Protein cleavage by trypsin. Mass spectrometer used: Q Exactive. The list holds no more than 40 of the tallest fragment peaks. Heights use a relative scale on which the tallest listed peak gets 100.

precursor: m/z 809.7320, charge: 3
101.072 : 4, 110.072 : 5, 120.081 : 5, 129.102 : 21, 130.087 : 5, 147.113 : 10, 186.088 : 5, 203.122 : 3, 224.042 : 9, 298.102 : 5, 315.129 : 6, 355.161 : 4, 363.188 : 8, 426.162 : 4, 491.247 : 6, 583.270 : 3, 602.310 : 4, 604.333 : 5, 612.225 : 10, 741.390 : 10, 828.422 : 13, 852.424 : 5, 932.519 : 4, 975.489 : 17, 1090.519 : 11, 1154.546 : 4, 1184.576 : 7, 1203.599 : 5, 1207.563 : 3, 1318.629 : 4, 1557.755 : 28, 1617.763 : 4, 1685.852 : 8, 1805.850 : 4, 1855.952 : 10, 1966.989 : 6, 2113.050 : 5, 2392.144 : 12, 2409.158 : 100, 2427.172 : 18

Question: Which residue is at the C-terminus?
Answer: Lysine, K.

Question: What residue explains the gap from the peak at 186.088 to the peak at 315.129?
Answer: For a gap of 129.041, the match is glutamate (E), with residue mass 129.043.

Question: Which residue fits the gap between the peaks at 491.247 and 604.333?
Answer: Difference 113.086, in line with leucine or isoleucine (L/I) (residue mass 113.084).

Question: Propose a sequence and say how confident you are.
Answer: QGEEQGLKPAADLDFSHIQSEK, 99%

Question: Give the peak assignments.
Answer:
101.07  a1
110.07  Imm-H
120.08  Imm-F
129.10  y1-H2O
130.09  y1-NH3
147.11  y1
186.09  b2
298.10  b3-NH3
315.13  b3
355.16  int. PAAD
363.19  y3
426.16  b4-H2O
491.25  y4
583.27  int. PAADLD
602.31  y10++
604.33  y5
612.23  b6-NH3
741.39  y6
828.42  y7
852.42  b8-H2O
975.49  y8
1090.52  y9
1203.60  y10
1207.56  b12-NH3
1318.63  y11
1557.76  y14
1685.85  y15
1805.85  b17-H2O
1855.95  y17
1966.99  y18-NH3
2113.05  y19
2427.17  p

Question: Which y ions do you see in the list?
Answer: y1, y3, y4, y5, y6, y7, y8, y9, y10, y11, y14, y15, y17 and y19.

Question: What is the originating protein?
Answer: Arginine--tRNA ligase (argS, P46906), residues 450 to 471.

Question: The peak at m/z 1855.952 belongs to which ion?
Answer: m/z 1855.952 is y17: the last 17 residues (GLKPAADLDFSHIQSEK), charge 1+.

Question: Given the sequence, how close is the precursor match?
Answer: The mass error is +1.1 ppm, as the calculated m/z is 809.7311.